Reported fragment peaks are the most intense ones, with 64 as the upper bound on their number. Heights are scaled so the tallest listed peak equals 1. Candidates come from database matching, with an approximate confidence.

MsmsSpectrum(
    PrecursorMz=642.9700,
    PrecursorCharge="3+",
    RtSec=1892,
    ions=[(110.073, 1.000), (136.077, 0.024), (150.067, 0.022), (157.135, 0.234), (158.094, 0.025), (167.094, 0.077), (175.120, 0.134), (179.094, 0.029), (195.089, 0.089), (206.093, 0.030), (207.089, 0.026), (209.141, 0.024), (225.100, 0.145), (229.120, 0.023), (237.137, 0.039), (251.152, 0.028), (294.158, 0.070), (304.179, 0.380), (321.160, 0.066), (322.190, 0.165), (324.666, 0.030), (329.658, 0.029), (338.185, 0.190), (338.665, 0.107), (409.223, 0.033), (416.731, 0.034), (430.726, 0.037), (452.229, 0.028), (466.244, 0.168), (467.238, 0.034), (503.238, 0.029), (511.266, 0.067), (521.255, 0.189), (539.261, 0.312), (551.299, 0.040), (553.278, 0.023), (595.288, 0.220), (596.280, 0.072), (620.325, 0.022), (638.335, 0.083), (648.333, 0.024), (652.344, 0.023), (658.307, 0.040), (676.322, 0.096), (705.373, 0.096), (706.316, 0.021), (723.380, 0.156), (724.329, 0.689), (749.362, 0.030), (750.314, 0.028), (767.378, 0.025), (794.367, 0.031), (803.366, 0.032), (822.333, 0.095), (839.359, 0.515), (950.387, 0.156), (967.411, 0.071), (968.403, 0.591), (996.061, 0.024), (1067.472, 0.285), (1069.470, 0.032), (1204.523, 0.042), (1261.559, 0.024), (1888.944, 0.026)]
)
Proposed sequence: AIHSSGLGHVEN(+0.98)EEQYR
Assignment confidence: 90%
Chemical formula: C81H123N25O30
Calculated mass: 1925.8868 Da
Precursor mass error: +0.7 ppm
Order not shown by the fragments: A1-H3, S5-G6
Fragment annotation: y(1) at 175.120, y(2) at 338.185, y(3) at 466.244, y(4) at 595.288, y(5) at 724.329, y(6) at 839.359, y(7) at 968.403, y(8) at 1067.472, y(9) at 1204.523, y(10) at 1261.559, y(14)^2 at 803.366, b(3) at 322.190, b(4) at 409.223, b(6) at 553.278, b(8) at 723.380, b(9)^2 at 430.726, y(1)-17 at 158.094, y(2)-17 at 321.160, y(5)-18 at 706.316, y(6)-17 at 822.333, y(7)-18 at 950.387, y(14)-18^2 at 794.367, b(3)-18 at 304.179, b(8)-18 at 705.373, b(13)-17^2 at 658.307, a(2) at 157.135, internal GH-28 at 167.094, internal GH at 195.089, internal HS-18 at 207.089, internal HV-28 at 209.141, internal HS at 225.100, internal VE at 229.120, internal HV at 237.137, internal IH at 251.152, internal GHV at 294.158, imm. H at 110.073, imm. Y at 136.077

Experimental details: The sample was prepared from Homo sapiens. Protein digestion was performed with trypsin. Precursors were fragmented using HCD.